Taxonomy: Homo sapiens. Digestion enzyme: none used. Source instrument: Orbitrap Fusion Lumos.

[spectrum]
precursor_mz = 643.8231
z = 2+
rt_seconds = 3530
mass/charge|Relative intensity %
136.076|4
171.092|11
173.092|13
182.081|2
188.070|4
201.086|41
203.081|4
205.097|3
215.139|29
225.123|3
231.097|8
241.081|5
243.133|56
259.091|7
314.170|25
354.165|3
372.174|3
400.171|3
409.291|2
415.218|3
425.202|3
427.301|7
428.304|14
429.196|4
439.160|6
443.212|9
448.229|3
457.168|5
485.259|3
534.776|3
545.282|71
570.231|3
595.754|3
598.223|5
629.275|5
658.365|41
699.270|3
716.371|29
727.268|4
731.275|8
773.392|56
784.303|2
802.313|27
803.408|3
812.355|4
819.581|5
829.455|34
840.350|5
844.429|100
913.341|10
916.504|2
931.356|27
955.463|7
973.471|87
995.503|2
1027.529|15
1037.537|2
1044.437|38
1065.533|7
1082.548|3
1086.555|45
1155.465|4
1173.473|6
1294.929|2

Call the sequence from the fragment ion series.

Converting the precursor at m/z 643.8231 (2+) to neutral mass gives 1285.632 Da.

y ions, from the C-terminus, starting at water plus a proton (19.018):
y1 205.097: +186.079 = W
y3 448.229: +243.132 = perhaps D + K, or R + S (order unknown)
y4 545.282: +97.053 = P
y5 658.365: +113.083 = L/I
y6 773.392: +115.027 = D
y7 844.429: +71.037 = A
y8 973.471: +129.042 = E
y9 1086.555: +113.084 = L/I
From the end of the y ladder to the whole peptide (MH+): 200.08 = perhaps A + E (order unknown)

b series, reading in from the N-terminus, initial value a proton (1.007):
b2 201.086: +200.079 = perhaps A + E, or C + P (order unknown)
b3 314.170: +113.084 = L/I
b4 443.212: +129.042 = E
b ion 629.275: +186.063 = perhaps W, or A + D, or E + G (order unknown)
b ion 1082.548: +453.273 = residues not identified by this step
From the end of the b ladder to the whole peptide (MH+, less water): 186.08 = W

These steps get as far as <200.079>LEADLP<243.132>W, leaving the gaps open. Mass does not tell L from I, so L stands for either.

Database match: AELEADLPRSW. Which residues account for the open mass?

Gap 200.079 -> AE (200.080)
Gap 243.132 -> RS (243.133)
Total: 1285.630 Da calculated, 1285.632 Da from the precursor.

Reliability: confident
Annotation:
173.092 → a2
201.086 → b2
205.097 → y1
215.139 → int EL-CO
225.123 → int EL-H2O
243.133 → int EL
314.170 → b3
354.165 → int ELE-H2O
372.174 → int ELE
415.218 → a4
425.202 → b4-H2O
429.196 → int LEAD
443.212 → b4
448.229 → y3
534.776 → y9-H2O²⁺
545.282 → y4
629.275 → b6
658.365 → y5
773.392 → y6
844.429 → y7
955.463 → y8-H2O
973.471 → y8
1082.548 → b10
1086.555 → y9